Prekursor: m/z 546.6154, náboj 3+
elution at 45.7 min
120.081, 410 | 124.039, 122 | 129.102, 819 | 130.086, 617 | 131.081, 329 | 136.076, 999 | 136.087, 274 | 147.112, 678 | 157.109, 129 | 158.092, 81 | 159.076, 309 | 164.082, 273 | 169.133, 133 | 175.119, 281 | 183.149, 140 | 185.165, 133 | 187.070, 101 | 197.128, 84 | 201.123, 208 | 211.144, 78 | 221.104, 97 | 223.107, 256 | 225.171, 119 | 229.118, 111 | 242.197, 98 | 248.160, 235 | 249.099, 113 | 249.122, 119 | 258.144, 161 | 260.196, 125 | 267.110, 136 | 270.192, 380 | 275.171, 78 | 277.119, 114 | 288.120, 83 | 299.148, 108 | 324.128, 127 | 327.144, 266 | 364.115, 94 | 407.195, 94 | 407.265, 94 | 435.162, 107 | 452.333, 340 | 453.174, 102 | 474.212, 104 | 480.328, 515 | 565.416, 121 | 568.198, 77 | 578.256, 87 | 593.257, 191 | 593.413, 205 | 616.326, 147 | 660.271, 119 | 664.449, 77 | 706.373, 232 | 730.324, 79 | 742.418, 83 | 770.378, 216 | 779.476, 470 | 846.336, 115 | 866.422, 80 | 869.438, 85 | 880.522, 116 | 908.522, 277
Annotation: y1 +K at 147.112, y3 +ME at 407.195, y5 +AD at 593.257, y6 +H at 730.324, b2 +RI at 270.192, b4 +PI at 480.328, b5 +L at 593.413, b6 +A at 664.449, b7 +D at 779.476, b8 +E at 908.522, b11^2 +HAD at 616.326, y1-H2O at 129.102, y1-NH3 at 130.086, y2-H2O at 258.144, b3-H2O^2 at 175.119, a2 at 242.197, a4 at 452.333, a5 at 565.416, a8 at 880.522, HAD internal at 324.128, ADEH internal at 453.174
Candidate peptides:
- RIPILADEHADMEK (99%)
Chemical formula: C70H116N20O23S
Share of listed intensity explained: 45%
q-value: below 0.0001
Protein: Valine--tRNA ligase (valS, B4F2M9)
Position in protein: 269-282
Measured neutral mass: 1636.824 Da

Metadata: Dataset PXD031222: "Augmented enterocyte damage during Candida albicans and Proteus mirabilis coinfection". The study covers Candida albicans and Proteus mirabilis HI4320. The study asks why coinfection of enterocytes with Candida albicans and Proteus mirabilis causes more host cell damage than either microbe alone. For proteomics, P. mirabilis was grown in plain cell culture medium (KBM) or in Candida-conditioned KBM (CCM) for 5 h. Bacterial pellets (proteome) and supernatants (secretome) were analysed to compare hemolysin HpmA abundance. Recorded for this sample: strain: HI4320; medium: KBM cell culture medium; treatment: none (unconditioned medium); time: 5 h. The sample was digested using trypsin. Spectra were acquired on Q Exactive HF.